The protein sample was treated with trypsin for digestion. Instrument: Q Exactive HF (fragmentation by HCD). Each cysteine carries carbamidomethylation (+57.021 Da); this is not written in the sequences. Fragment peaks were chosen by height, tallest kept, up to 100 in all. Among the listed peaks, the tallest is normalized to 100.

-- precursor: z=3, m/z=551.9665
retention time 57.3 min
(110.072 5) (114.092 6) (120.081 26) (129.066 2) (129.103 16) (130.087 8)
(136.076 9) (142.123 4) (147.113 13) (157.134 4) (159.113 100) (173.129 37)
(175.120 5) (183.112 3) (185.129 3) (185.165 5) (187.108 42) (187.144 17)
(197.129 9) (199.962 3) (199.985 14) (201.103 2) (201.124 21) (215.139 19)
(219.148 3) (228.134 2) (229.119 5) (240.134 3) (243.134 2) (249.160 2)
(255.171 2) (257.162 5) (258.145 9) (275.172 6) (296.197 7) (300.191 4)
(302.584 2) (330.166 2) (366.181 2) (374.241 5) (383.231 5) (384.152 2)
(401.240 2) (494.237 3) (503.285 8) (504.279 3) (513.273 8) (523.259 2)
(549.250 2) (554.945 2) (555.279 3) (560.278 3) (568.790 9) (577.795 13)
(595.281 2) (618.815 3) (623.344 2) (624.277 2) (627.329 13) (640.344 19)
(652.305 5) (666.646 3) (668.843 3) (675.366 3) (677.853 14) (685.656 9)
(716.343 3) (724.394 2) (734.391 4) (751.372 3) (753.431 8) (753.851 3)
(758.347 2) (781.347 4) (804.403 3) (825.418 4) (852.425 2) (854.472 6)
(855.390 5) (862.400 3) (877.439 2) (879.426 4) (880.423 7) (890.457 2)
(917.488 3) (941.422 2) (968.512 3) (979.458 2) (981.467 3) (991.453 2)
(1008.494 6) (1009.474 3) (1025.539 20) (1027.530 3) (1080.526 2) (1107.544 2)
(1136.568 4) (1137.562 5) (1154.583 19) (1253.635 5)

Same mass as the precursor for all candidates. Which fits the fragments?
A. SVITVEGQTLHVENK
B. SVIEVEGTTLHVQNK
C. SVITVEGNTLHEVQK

SVITVEGNTLHEVQK, option C.

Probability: 99%
Explained peaks: 110.072 H immonium, 129.103 y1-18, 130.087 y1-17, 147.113 y1, 159.113 a2, 173.129 int. TV-28, 183.112 int. TV-18, 187.108 b2, 187.144 int. IT-28, 197.129 int. IT-18, 201.124 int. TV, 215.139 int. IT, 228.134 int. VQ, 229.119 int. VE, 257.162 y2-18, 258.145 y2-17, 275.172 y2, 300.191 b3, 330.166 int. TVE, 374.241 y3, 383.231 b4-18, 401.240 b4, 494.237 int. HEVQ, 503.285 y4, 513.273 y9^2, 568.790 y10-18^2, 577.795 y10^2, 618.815 y11-17^2, 627.329 y11^2, 640.344 y5, 668.843 y12-18^2, 677.853 y12^2, 734.391 y13^2, 753.431 y6, 854.472 y7, 968.512 y8, 1025.539 y9, 1136.568 y10-18, 1137.562 y10-17, 1154.583 y10